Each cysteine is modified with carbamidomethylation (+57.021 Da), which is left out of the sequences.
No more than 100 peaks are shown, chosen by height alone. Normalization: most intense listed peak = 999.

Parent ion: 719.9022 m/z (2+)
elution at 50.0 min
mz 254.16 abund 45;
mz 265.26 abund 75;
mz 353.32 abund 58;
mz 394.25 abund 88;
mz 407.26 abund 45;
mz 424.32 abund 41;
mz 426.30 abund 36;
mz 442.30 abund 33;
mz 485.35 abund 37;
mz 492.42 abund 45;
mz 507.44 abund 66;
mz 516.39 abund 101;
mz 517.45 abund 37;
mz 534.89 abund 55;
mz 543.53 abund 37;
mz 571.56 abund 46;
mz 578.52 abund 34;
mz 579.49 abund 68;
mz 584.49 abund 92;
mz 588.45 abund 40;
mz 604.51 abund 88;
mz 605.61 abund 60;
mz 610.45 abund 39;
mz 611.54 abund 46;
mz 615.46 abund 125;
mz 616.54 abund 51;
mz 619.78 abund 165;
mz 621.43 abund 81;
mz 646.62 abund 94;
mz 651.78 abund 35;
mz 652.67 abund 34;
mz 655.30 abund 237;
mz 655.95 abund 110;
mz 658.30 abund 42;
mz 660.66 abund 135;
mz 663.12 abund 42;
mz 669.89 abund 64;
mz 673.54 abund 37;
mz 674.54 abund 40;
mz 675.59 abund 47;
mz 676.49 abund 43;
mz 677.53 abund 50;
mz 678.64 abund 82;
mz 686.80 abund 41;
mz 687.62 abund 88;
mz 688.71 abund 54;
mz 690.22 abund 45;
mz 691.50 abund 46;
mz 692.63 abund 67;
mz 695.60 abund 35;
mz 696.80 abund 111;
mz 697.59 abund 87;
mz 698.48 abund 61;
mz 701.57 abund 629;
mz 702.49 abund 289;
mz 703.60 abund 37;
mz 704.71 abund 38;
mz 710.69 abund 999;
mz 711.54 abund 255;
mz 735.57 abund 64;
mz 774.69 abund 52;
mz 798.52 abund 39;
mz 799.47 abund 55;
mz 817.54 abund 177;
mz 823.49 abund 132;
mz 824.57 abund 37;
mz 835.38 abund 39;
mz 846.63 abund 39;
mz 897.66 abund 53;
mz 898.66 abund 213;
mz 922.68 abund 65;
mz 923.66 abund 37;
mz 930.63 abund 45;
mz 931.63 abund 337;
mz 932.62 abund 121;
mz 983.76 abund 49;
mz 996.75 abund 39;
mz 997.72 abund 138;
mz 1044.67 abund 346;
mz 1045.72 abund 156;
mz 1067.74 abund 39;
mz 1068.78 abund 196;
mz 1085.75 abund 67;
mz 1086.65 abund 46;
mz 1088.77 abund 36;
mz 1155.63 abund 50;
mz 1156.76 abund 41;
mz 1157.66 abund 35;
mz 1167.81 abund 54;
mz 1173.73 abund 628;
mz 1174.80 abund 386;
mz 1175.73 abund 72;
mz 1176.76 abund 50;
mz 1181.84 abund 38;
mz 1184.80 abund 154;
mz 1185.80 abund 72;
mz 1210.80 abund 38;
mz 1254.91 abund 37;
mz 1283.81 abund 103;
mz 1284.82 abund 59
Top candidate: SLAVAVYNHYK[Label:13C(6)15N(2)]R[Label:13C(6)15N(4)]
Confidence: 99%
Modifications: a heavy SILAC label on K11 and a heavy SILAC label on R12; Molecular formula: C53[13C]12H101N13[15N]6O17; Monoisotopic mass: 1437.7848 Da; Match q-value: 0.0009; Organism: Staphylococcus aureus; Observed mass: 1437.790 Da; Order taken from the database: S1-A3, H9-K11
Peaks accounted for:
mz,ion
353.32,b4-H2O+
424.32,b5-H2O+
442.30,b5+
584.49,y9++
604.51,y4-NH3+
621.43,y4+
710.69,p-H2O++
735.57,y5+
898.66,y6+
997.72,y7+
1068.78,y8+
1167.81,y9+
1254.91,b11+

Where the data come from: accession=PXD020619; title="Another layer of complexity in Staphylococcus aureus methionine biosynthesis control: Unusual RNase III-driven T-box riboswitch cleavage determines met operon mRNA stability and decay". Source organism: Staphylococcus aureus subsp. aureus str. Newman. The proteins underwent trypsin digestion. Fragmentation: CID. Fragments were measured at unit resolution, so match them within 0.5 m/z.